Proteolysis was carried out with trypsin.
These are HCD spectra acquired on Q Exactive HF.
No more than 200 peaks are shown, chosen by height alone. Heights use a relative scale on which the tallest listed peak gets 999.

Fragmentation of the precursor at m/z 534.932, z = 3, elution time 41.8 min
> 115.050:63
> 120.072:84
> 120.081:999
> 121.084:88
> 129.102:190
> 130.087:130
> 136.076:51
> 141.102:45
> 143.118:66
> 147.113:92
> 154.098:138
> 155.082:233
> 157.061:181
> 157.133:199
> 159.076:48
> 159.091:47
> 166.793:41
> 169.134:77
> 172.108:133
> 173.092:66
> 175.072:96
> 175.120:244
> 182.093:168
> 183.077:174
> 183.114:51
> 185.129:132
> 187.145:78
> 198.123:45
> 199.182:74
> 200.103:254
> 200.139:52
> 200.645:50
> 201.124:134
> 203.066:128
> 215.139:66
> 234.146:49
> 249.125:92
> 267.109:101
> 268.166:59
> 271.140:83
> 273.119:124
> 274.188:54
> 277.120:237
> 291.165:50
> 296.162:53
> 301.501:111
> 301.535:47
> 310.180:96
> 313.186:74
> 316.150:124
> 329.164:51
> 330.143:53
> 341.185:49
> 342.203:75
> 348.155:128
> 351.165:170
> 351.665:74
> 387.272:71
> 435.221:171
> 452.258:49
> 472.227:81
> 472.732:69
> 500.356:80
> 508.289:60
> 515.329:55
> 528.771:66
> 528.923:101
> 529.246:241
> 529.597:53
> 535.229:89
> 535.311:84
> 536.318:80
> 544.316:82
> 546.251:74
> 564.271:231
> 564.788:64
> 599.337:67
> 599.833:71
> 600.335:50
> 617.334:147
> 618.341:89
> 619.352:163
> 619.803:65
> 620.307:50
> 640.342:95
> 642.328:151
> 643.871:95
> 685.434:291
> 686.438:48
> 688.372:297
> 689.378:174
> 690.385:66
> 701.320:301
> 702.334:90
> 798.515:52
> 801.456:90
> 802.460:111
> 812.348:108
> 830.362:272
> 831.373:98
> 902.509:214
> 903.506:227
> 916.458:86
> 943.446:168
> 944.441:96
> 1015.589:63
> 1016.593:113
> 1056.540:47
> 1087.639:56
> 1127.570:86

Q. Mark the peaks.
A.
147.113,y1
234.146,y2
291.165,y3
435.221,y5
564.271,y6
701.320,y7
351.165,y7++
830.362,y8
943.446,y9
472.227,y9++
1056.540,y10
528.771,y10++
1127.570,y11
702.334,y13++
200.103,b2
129.102,y1-H2O
130.087,y1-NH3
546.251,y6-H2O
812.348,y8-H2O
619.803,y12-H2O++
182.093,b2-H2O
183.077,b2-NH3
329.164,b3-H2O
330.143,b3-NH3
642.328,b6-H2O
172.108,a2
528.923,precursor-H2O+++
529.246,precursor-NH3+++
348.155,internal-AFE
120.081,immonium F
121.084,immonium F 13C
351.665,y7++ 13C
472.732,y9++ 13C
620.307,y12-H2O++ 13C
831.373,y8 13C
944.441,y9 13C

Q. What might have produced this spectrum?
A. {"QAFEALLEHESGGSK": "99%"}

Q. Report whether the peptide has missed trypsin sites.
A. No.

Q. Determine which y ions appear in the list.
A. y1, y2, y3, y5, y6, y7, y8, y9, y10, y11 and y13.

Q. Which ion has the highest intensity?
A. m/z 120.081 is due to immonium F, that is, the immonium ion of phenylalanine.

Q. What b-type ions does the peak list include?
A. b2.